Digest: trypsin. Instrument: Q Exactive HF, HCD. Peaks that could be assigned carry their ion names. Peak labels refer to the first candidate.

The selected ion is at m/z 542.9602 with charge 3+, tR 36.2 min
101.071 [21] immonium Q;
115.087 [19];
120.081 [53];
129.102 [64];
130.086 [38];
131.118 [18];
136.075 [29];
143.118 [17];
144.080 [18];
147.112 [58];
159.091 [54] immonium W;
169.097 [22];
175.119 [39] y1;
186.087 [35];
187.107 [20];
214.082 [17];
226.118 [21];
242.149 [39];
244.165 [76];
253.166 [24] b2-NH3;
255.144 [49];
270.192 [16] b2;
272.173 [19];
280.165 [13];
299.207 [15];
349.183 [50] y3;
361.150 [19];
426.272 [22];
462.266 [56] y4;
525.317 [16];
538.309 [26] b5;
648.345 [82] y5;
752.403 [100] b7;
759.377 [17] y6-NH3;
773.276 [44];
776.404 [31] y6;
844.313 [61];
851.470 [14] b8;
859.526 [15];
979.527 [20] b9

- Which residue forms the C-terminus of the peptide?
  R (arginine).

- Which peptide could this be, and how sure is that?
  {"LRPNGVDVQWLSSR": "very high"}

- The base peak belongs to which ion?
  You are looking at b7 at m/z 752.403, which corresponds to the first 7 residues (LRPNGVD), charge 1+.

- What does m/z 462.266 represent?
  m/z 462.266 corresponds to y4, i.e. the last 4 residues (LSSR), charge 1+.

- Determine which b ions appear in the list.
  b2, b5, b7, b8 and b9.

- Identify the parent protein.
  Ribosomal protein L10e/L16 domain-containing protein (PCOR1329_LOCUS29007, A0ABN9SF20, Prorocentrum cordatum), residues 230 to 243 (other genes whose proteins hold it: 3).